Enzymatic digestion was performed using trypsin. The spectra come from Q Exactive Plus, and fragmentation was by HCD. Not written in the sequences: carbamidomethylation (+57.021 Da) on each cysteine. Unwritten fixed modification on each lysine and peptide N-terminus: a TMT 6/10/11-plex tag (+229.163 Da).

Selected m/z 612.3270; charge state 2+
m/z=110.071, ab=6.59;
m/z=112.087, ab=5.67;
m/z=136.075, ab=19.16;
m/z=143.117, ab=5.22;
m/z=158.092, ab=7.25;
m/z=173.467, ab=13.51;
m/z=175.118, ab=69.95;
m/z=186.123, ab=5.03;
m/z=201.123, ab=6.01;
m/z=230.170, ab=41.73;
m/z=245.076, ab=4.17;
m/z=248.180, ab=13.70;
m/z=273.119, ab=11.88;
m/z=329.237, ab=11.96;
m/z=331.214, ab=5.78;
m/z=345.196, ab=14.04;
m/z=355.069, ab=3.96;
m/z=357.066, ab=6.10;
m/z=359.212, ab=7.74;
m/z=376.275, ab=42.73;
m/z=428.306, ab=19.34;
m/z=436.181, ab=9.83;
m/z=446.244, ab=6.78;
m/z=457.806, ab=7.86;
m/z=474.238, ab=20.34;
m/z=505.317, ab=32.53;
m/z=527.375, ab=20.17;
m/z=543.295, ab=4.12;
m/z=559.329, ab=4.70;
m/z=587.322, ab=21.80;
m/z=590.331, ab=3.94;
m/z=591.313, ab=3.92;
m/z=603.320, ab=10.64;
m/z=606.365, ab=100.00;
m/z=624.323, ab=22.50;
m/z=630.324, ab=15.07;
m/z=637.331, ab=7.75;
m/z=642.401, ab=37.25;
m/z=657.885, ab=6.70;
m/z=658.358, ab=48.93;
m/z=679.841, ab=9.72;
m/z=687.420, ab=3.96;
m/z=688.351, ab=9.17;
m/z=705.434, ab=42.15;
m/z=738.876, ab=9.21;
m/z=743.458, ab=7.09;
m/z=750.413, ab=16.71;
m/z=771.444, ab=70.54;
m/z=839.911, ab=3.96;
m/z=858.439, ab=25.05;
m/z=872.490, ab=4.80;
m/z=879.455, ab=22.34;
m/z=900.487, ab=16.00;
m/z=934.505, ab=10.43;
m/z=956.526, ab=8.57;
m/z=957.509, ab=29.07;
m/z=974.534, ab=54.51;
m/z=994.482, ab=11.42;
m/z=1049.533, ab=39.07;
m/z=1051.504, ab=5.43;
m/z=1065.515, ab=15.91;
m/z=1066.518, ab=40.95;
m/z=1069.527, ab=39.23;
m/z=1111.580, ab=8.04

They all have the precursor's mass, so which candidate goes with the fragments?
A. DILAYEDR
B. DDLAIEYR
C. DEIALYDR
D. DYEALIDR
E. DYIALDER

DEIALYDR, listed as C. How many b and y ions does each candidate match? 6 for A, 4 for B, 11 for C, 5 for D and 5 for E.

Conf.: confident, 99%
Annotated peaks:
175.118	y1
637.331	y5
750.413	y6
879.455	y7
345.196	b1
474.238	b2
587.322	b3
658.358	b4
771.444	b5
934.505	b6
1049.533	b7
158.092	y1-NH3
273.119	y2-NH3
436.181	y3-NH3
446.244	a2
559.329	a3
603.320	precursor-H2O++
112.087	imm R-NH3
136.075	imm Y
230.170	cleaved tag